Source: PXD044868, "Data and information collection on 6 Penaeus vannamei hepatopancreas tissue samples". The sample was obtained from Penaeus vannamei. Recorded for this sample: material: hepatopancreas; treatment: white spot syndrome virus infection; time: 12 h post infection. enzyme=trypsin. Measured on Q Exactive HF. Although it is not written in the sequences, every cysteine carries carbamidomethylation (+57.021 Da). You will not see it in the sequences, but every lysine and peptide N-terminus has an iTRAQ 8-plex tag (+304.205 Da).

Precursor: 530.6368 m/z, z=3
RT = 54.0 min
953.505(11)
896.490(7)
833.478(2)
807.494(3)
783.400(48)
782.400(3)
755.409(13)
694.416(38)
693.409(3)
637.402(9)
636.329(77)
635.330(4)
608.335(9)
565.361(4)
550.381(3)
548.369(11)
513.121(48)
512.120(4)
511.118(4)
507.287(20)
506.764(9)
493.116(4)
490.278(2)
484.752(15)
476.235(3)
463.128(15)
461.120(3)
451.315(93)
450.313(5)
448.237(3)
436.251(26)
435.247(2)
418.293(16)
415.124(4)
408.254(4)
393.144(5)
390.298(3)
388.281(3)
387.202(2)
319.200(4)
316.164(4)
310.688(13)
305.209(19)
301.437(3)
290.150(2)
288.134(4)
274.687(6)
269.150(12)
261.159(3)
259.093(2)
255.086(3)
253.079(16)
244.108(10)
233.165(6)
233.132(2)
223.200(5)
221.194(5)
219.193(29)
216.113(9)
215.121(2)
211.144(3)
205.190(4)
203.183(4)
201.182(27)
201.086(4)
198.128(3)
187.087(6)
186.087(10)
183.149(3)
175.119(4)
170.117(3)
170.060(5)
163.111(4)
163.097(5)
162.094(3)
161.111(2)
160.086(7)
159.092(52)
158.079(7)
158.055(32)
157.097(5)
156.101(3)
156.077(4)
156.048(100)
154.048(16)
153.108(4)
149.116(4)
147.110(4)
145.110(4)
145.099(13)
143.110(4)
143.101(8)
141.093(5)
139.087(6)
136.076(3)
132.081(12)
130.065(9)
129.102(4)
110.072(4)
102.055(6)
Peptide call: MAEFLGWK [very high]
Molecular formula: C61[13C]14H116N16[15N]2O17S
Error: -0.7 ppm
Intensity explained: 39%
Order not shown by the fragments: none
Assigned peaks: 102.055: immonium E, 159.092: immonium W, 305.209: intact tag, 310.688: y2-NH3++, 319.200: y2++, 408.254: a1, 436.251: b1, 451.315: y1, 507.287: b2, 608.335: a3, 636.329: b3, 694.416: y3, 783.400: b4, 807.494: y4, 896.490: b5, 953.505: b6